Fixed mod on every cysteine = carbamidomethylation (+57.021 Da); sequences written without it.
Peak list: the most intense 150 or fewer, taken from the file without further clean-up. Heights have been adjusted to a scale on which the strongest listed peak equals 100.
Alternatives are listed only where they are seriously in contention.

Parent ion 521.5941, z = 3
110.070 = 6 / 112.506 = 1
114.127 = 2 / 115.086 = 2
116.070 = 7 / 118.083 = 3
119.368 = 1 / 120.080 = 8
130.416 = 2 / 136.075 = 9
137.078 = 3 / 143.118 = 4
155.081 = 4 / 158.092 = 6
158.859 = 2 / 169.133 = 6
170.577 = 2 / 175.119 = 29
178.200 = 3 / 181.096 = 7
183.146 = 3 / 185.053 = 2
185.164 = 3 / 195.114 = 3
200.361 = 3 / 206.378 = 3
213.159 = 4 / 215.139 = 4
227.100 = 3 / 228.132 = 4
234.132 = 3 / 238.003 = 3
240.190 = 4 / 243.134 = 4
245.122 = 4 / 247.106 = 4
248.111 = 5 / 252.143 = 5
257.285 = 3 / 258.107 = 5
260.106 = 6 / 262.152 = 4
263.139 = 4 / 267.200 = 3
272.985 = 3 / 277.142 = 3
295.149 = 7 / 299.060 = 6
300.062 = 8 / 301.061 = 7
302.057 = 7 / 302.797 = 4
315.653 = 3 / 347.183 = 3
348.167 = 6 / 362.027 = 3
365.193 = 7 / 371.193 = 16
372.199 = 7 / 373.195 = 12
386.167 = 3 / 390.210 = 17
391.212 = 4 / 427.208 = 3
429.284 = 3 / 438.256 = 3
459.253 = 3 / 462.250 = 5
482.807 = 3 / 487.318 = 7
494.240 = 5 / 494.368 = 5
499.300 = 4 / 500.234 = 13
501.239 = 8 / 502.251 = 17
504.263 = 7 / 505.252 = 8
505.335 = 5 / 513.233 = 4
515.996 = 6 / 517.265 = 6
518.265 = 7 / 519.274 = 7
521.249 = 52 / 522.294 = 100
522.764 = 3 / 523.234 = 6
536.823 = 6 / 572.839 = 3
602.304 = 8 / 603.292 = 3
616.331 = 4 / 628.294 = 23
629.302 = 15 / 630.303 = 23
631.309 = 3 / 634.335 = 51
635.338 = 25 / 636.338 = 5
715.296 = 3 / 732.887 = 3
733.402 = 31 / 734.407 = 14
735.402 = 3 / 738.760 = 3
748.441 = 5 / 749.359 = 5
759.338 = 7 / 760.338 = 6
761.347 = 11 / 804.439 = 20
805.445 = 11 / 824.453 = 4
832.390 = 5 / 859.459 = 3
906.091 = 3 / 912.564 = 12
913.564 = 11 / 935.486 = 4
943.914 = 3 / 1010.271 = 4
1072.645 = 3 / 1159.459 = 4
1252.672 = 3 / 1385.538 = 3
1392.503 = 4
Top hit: (me2)-DVQEQMAVLMQSR [90%]
Modified residues: dimethylation on the N-terminus
Molecular formula: C64H111N19O22S2
Calculated monoisotopic mass: 1561.7592 Da
Matched intensity: 35%
Cleavages seen: 10 of 12
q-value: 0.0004
Source protein: Rab GTPase-binding effector protein 1 (Rabep1, O35551)
Organism: Mus musculus
Measured neutral mass: 1561.760 Da
Peak annotations:
116.070 → a1
158.092 → y1-NH3
175.119 → y1
215.139 → a2
243.134 → b2
245.122 → y2-NH3
262.152 → y2
371.193 → b3
372.199 → y3-H2O
386.167 → QEQ internal
390.210 → y3
391.212 → y3+i
500.234 → b4
501.239 → b4+i
616.331 → y5-H2O
628.294 → b5
629.302 → b5+i
634.335 → y5
635.338 → y5+i
636.338 → y5+2i
733.402 → y6
734.407 → y6+i
759.338 → b6
760.338 → b6+i
804.439 → y7
805.445 → y7+i
935.486 → y8

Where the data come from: Origin (species): Mus musculus. Conditions of this sample: strain: C57BL/6; material: primary cortical neurons (embryonic, 7 days in vitro); medium: neurobasal medium with B27; extract: N-terminal peptide enrichment (TAILS); fraction: fraction 1. The protease used was trypsin. Instrument: LTQ Orbitrap, HCD.